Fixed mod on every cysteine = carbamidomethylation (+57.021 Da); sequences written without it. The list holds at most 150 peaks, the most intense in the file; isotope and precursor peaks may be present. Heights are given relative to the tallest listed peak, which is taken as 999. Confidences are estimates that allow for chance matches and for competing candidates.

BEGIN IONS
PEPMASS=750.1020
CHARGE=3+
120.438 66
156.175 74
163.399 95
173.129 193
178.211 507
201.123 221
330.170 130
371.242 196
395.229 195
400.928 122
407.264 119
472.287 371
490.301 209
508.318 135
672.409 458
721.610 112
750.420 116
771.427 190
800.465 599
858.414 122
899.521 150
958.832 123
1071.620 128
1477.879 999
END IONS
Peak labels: 371.242 y(3), 472.287 y(4), 672.409 y(6), 800.465 y(7), 899.521 y(8), 1071.620 y(10), 1477.879 y(14), 201.123 b(2), 330.170 b(3), 771.427 b(7), 173.129 a(2), 407.264 internal IPPV, 508.318 internal PPVLT
Suggested sequence: TVELTNIPPVLTAVQTVTPVR
Match confidence: strong
Modified residues: none; Precursor mass error: +0.2 ppm; Backbone bonds with an ion: 9 of 20; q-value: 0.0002; Order taken from the database: T1-V2, L4-I7, P8-L11, T12-A13, T16-V17, P19-R21

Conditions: Species listed for the study: Spodoptera frugiperda and Trichoplusia ni. Experimental condition: strain: High Five; material: cells; extract: tryptic peptides, high pH reversed-phase prefractionated; method: MaxQuant Andromeda peak list, HCD FTMS. Enzyme used for proteolysis: trypsin. Note that fragments of known charge are reported as if singly charged.